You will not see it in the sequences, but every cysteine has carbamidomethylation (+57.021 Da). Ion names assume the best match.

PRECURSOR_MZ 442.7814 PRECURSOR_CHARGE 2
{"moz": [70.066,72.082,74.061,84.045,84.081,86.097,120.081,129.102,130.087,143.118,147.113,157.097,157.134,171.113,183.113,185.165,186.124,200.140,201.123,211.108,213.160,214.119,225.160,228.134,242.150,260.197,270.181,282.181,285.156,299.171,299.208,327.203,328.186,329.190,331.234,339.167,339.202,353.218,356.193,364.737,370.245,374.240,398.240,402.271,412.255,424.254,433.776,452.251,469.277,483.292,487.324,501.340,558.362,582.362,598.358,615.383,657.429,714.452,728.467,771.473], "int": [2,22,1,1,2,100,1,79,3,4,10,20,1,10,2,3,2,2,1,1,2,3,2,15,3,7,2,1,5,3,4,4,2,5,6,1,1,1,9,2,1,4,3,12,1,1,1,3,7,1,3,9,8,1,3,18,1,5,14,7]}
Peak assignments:
147.113	y1 +K
260.197	y2 +L
374.240	y3 +N
487.324	y4 +L
558.362	y5 +A
657.429	y6 +V
714.452	y7 +G
771.473	y8 +G
171.113	b2 +LG
228.134	b3 +G
327.203	b4 +V
398.240	b5 +A
129.102	y1-H2O
130.087	y1-NH3
143.118	a2
200.140	a3
299.208	a4
370.245	a5
433.776	precursor-H2O++
214.119	int GGV
285.156	int GGVA
299.171	int ALN
412.255	int ALNL
72.082	imm V
84.081	imm K-NH3
86.097	imm L/I
Proposed peptide: LGGVALNLK
Reliability: confident
Formula: C40H73N11O11 | Mass error: -1.0 ppm | Cleavages seen: 8 of 8 | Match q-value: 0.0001 | Organism: Synechocystis sp. | Precursor neutral mass: 883.548 Da | Residues the ladder does not order: none
Probable co-eluting peptide: GVLNVAAIK (2+), giving b2 157.097, b3 270.181, y3 331.234, y4 402.271, b5 483.292, y5 501.340, y6 615.383, y7 728.467

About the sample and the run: This sample is of Synechocystis sp. PCC 6803 substr. GT-I origin. Sample details: strain: PCC 6803 substrain GT-I; material: cells; medium: BG-11; setting: turbidostat photobioreactor, artificial day-night light regime, 7% CO2. Proteins were subjected to digestion with trypsin. How were the spectra acquired? On Q Exactive HF, using HCD.